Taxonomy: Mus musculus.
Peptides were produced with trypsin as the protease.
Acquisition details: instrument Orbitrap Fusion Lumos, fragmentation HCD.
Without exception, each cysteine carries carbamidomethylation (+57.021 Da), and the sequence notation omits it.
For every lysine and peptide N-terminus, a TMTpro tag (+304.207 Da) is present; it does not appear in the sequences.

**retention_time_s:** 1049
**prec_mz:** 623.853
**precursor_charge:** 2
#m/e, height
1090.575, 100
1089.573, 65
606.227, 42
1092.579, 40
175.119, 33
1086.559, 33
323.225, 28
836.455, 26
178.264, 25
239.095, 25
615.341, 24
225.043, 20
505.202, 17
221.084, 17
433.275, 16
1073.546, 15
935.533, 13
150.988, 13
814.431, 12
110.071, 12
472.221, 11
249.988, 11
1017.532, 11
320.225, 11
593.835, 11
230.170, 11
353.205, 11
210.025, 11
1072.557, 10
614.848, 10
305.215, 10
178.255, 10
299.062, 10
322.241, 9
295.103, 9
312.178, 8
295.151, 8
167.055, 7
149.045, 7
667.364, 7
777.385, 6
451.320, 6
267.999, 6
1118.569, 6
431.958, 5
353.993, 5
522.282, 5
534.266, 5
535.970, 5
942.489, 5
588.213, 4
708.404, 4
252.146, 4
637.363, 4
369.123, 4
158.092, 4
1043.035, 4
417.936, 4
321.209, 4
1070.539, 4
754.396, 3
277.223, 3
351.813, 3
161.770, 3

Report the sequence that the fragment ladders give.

Since the precursor at m/z 623.853 has charge 2+, its neutral mass is 1245.691 Da.

Start at 19.018 (water plus a proton) and follow the y series from the C-terminus:
y1 175.119: +156.101 = R
y2 312.178: +137.059 = H
y(n) 667.364: +355.186 = a gap of unknown composition
y(n) 814.431: +147.067 = F
What remains between the final y ion and the whole peptide (MH+)? 432.27 = Q with the terminal +304.21

b series, reading in from the N-terminus, initial value a proton (1.007):
b1 433.275: +432.268 = Q with the terminal +304.21
b3 637.363: +204.088 = a gap that could be F + G
b4 708.404: +71.041 = A
b5 836.455: +128.051 = Q
b6 935.533: +99.078 = V
Between the last b ion and the whole peptide (MH+ - H2O): 293.16 = a gap that could be H + R

Across the two ladders, b 637.363 to the complement of y 667.364: 57.02 = G

Peptide matched to the spectrum: QFGAQVHR, computed mass 1245.690 Da.

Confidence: 99%
Interpreted peaks: 175.119 [y1], 312.178 [y2], 667.364 [y6], 814.431 [y7], 433.275 [b1], 637.363 [b3], 708.404 [b4], 836.455 [b5], 935.533 [b6], 158.092 [y1-17], 295.151 [y2-17], 522.282 [y4-17], 614.848 [p-18^2+], 615.341 [p-17^2+], 110.071 [imm(H)], 305.215 [whole tag]